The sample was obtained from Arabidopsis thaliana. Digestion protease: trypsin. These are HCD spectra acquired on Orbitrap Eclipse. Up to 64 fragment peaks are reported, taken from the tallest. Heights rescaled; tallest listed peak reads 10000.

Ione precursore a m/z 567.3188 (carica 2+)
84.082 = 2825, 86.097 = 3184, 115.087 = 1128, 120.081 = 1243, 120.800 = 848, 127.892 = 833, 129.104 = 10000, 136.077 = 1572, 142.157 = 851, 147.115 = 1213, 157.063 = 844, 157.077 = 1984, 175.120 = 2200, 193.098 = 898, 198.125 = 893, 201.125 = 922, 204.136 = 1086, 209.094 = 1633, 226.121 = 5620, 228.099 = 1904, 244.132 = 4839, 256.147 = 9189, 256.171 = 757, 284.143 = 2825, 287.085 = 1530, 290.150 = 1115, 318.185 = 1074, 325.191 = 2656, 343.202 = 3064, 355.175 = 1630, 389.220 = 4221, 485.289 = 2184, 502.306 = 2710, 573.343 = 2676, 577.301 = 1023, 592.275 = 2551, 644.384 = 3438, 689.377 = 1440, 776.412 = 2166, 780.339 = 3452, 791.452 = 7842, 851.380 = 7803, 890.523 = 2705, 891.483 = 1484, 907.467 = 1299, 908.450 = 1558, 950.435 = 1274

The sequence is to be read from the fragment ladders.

From precursor m/z 567.3188 and charge 2+, the neutral mass comes to 1132.623 Da.

Reading the y ions from the C-terminus, with water plus a proton (19.018) as the start:
y1 147.115: +128.097 = K
y2 204.136: +57.021 = G
y4 389.220: +185.084 = a gap that could be A + N, or G + Q
y5 502.306: +113.086 = L/I
y6 573.343: +71.037 = A
y7 644.384: +71.041 = A
y8 791.452: +147.068 = F
y9 890.523: +99.071 = V
The whole peptide (MH+) lies 243.11 above the last y ion, matching a gap that could be D + K, or G + W

The b ladder begins at 1.007 (a proton) and is read from the N-terminus:
b2 244.132: +243.125 = a gap that could be D + K, or R + S
b3 343.202: +99.070 = V

Combined: [243.125 Da]VFAAL[185.084 Da]GK. These steps give only the mass of each gap. Read L as L or I.

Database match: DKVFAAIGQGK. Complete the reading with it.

243.125 Da is DK, whose residues add up to 243.122.
185.084 Da is GQ, whose residues add up to 185.080.
Whole peptide: calculated 1132.624 Da, measured 1132.623.

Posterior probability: 0.99
Matched peaks:
mz,ion
147.12,y1+
204.14,y2+
389.22,y4+
502.31,y5+
573.34,y6+
644.38,y7+
791.45,y8+
890.52,y9+
244.13,b2+
343.20,b3+
129.10,y1-H2O+
226.12,b2-H2O+
325.19,b3-H2O+
256.17,internal AAI
318.19,internal VFA
84.08,imm K-NH3
86.10,imm L/I
120.08,imm F